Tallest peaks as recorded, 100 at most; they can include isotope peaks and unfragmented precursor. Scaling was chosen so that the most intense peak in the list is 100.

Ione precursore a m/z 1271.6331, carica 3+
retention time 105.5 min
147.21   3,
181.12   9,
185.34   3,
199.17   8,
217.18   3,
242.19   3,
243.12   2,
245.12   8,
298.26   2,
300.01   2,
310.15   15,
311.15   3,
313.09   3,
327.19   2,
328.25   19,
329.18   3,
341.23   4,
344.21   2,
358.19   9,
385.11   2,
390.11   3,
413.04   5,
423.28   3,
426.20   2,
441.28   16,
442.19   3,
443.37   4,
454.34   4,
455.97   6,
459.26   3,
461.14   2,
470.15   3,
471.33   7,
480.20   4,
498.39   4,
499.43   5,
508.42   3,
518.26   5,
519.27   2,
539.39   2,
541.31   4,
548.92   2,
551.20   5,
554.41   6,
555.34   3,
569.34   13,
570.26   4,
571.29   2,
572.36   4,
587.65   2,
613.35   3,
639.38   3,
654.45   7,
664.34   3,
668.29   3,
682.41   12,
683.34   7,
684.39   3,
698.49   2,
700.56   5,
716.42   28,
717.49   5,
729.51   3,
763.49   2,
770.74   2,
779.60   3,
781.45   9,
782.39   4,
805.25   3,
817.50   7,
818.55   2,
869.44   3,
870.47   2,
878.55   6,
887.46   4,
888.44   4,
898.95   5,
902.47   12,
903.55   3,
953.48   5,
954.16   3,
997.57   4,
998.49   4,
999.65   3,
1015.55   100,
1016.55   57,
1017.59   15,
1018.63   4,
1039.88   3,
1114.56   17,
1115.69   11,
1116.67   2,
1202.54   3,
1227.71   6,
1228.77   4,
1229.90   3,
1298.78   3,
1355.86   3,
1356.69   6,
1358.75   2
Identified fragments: 147.21 y1 +K, 518.26 y6, 310.15 y7^2 +T, 716.42 y8 +P, 817.50 y9 +T, 1015.55 y11 +PT, 1227.71 y13 +LV, 1298.78 y14 +A, 245.12 b2 +LM, 358.19 b3 +I, 471.33 b4 +L, 572.36 b5 +T, 700.56 b6 +Q, 902.47 b8 +SD, 997.57 y11-H2O, 682.41 b6-H2O, 217.18 a2, 1114.56 y12 or b10, 519.27 y6+i, 717.49 y8+i, 818.55 y9+i, 903.55 b8+i, 1016.55 y11+i
Candidates: {"LMILTQSDPDQDVTSEMLPTEIGALVPTTPTGAGGEK": 0.98}
Modifications: none | Bond coverage: 14 of 36 | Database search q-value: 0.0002 | Order not fixed by the main ion series: L1-M2, S7-D8, P9-G23, L25-V26, P27-T28, G32-E36

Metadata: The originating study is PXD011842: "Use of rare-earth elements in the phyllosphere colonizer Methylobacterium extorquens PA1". The sample was sourced from Methylorubrum extorquens PA1. Conditions of this sample: strain: PA1; material: bacterial cells. enzyme=trypsin. The mass spectrometer used was Orbitrap Fusion, with HCD as the fragmentation method. Fragments were measured at unit resolution, so match them within 0.5 m/z.